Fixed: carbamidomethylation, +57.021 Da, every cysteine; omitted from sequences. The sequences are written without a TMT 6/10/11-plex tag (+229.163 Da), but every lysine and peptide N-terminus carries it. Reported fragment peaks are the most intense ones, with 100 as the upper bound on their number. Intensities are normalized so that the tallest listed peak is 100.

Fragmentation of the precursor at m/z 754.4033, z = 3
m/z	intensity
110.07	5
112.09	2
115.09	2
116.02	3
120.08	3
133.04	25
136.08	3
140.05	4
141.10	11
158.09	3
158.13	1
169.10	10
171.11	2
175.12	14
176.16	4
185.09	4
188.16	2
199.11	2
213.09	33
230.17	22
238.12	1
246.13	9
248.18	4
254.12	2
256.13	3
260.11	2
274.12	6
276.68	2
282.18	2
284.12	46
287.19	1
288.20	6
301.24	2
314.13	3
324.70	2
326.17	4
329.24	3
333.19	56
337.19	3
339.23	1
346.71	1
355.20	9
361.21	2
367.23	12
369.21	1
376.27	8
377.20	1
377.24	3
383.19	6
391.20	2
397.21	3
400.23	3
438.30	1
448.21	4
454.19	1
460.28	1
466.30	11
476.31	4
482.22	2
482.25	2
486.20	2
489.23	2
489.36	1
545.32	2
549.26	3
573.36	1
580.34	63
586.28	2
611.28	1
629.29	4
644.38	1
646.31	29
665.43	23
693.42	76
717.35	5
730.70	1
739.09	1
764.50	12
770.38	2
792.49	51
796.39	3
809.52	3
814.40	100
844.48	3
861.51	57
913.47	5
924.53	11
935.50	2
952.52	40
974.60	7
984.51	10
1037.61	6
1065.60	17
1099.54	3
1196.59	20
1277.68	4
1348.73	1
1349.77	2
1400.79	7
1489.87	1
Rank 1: HVNLVCLPDAVPAPTDGTR - very high, 99%
Modifications: only the fixed ones; Elemental formula: C95[13C]4H162N27[15N]O30S; Monoisotopic mass: 2260.1837 Da; Share of listed intensity explained: 81%; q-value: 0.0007; From protein: Uncharacterized protein (NEMVEDRAFT_v1g170524, A7SGX2); Species: Nematostella vectensis; Observed mass: 2260.188 Da; Order not fixed by the main ion series: G17-T18
Peaks accounted for: 110.07 (immonium H), 112.09 (immonium R-NH3), 133.04 (immonium C(cam)), 141.10 (PA-CO internal), 158.09 (y1-NH3), 169.10 (PA internal), 171.11 (AV internal), 175.12 (y1), 185.09 (PD-CO internal), 199.11 (PT internal), 213.09 (PD internal), 230.17 (tag ion), 246.13 (CL-CO internal), 260.11 (VC internal), 274.12 (CL internal), 284.12 (PDA internal), 314.13 (PTD internal), 326.17 (LPD internal), 333.19 (y3), 339.23 (a1), 367.23 (b1), 383.19 (PDAV internal), 397.21 (LPDA internal), 438.30 (a2), 448.21 (y4), 466.30 (b2), 482.22 (PAPTD internal), 486.20 (CLPD internal), 549.26 (y5), 580.34 (b3), 629.29 (y6-NH3), 646.31 (y6), 665.43 (a4), 693.42 (b4), 717.35 (y7), 764.50 (a5), 792.49 (b5), 796.39 (y8-H2O), 814.40 (y8), 913.47 (y9), 924.53 (a6), 935.50 (b6-NH3), 952.52 (b6), 984.51 (y10), 1037.61 (a7), 1065.60 (b7), 1099.54 (y11), 1196.59 (y12), 1277.68 (b9), 1348.73 (b10)

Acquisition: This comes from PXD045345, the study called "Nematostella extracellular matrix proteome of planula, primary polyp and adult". The material is from Nematostella vectensis. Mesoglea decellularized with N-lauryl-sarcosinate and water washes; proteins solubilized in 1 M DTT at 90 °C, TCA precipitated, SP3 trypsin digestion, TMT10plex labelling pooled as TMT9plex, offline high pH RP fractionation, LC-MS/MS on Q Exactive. Sample conditions: material: decellularized mesoglea (extracellular matrix). Digest: trypsin. MS instrument: Q Exactive.